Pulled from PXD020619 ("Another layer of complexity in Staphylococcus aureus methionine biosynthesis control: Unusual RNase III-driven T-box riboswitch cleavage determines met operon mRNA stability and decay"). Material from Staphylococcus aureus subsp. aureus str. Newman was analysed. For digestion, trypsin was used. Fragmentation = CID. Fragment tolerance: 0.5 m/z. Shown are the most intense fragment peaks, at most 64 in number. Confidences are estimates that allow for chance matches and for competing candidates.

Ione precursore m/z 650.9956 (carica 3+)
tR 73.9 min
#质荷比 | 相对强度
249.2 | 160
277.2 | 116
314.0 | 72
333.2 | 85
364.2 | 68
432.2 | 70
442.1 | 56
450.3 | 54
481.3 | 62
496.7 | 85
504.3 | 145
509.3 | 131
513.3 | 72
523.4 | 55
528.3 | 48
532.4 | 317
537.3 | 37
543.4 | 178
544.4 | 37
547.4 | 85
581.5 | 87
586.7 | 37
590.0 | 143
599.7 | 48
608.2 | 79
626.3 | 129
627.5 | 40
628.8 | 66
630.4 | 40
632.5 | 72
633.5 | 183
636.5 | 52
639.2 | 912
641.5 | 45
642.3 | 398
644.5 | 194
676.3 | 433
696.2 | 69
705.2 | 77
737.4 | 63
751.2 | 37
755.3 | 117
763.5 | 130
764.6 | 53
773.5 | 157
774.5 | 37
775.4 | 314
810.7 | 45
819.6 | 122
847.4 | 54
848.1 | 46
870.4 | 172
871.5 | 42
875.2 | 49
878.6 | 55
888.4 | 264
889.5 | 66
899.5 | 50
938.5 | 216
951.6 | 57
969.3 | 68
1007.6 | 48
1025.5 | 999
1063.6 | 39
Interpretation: K[+8.0142]ALESIIDNADETTQER[+10.0083]
Reliability: 99%
Other candidates: none found
Modified residues: a heavy SILAC label on K1 and a heavy SILAC label on R17
Mass error: -0.6 ppm
Share of listed intensity explained: 39%
Bond coverage: 9 of 16
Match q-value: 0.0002
Protein: 3-hydroxy-3-methylglutaryl coenzyme A synthase (mvaS, A0A0H3KAI2)
Organism: Staphylococcus aureus
Stretches of unproven order: K1-E4, S5-I7, T14-Q15, E16-R17
Fragment matches: 543.4: y(4) | 644.5: y(5) | 773.5: y(6) | 888.4: y(7) | 450.3: b(4) | 763.5: b(7) | 878.6: b(8) | 496.7: b(9)²⁺ | 1063.6: b(10) | 532.4: b(10)²⁺ | 590.0: b(11)²⁺ | 705.2: b(13)²⁺ | 819.6: b(15)²⁺ | 626.3: y(5)-H2O | 870.4: y(7)-H2O | 642.3: y(11)-H2O²⁺ | 632.5: b(6)-H2O | 633.5: b(6)-NH3 | 509.3: a(5) | 755.3: b(14)²⁺ or y(6)-H2O | 544.4: y(4) M+1 | 764.6: b(7) M+1 | 774.5: y(6) M+1 | 889.5: y(7) M+1